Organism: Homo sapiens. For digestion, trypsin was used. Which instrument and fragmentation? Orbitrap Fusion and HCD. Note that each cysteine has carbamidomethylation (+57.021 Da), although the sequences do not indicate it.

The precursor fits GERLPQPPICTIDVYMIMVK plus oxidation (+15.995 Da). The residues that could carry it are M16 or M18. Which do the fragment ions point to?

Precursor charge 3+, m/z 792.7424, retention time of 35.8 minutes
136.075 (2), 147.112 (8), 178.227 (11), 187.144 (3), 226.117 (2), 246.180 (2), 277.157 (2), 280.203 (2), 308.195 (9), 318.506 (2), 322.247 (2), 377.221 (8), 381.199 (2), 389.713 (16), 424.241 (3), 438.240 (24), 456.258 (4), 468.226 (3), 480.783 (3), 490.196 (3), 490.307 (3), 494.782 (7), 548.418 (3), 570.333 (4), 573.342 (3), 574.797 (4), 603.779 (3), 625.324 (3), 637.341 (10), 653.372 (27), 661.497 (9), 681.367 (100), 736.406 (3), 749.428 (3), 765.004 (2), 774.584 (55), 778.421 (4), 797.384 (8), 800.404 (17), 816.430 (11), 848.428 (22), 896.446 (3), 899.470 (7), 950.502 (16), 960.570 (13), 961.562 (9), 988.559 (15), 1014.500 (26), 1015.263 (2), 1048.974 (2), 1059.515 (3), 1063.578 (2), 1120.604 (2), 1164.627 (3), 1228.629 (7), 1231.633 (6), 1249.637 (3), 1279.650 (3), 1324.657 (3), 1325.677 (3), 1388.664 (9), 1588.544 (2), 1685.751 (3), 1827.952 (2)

The site of modification is M16; the peptide is GERLPQPPICTIDVYM[+15.9949]IMVK. Modification at M16 explains y(3)+ at 377.221 and y(4)+ at 490.307; modification at M18 does not.

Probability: 99%
Identified fragments: 147.112 y(1)+; 246.180 y(2)+; 377.221 y(3)+; 490.307 y(4)+; 637.341 y(5)+; 800.404 y(6)+; 899.470 y(7)+; 1014.500 y(8)+; 1228.629 y(10)+; 1388.664 y(11)+; 848.428 y(14)++; 456.258 b(4)+; 277.157 b(5)++; 681.367 b(6)+; 778.421 b(7)+; 389.713 b(7)++; 438.240 b(8)++; 988.559 b(9)+; 494.782 b(9)++; 574.797 b(10)++; 1249.637 b(11)+; 625.324 b(11)++; 573.342 y(5)-CH4SO+; 736.406 y(6)-CH4SO+; 950.502 y(8)-CH4SO+; 1063.578 y(9)-CH4SO+; 1164.627 y(10)-CH4SO+; 1324.657 y(11)-CH4SO+; 816.430 y(14)-CH4SO++; 381.199 b(7)-NH3++; 1231.633 b(11)-H2O+; 653.372 a(6)+; 226.117 int(PQ); 308.195 int(PPI); 468.226 int(PPIC); 490.196 int(CTID); 136.075 Y immonium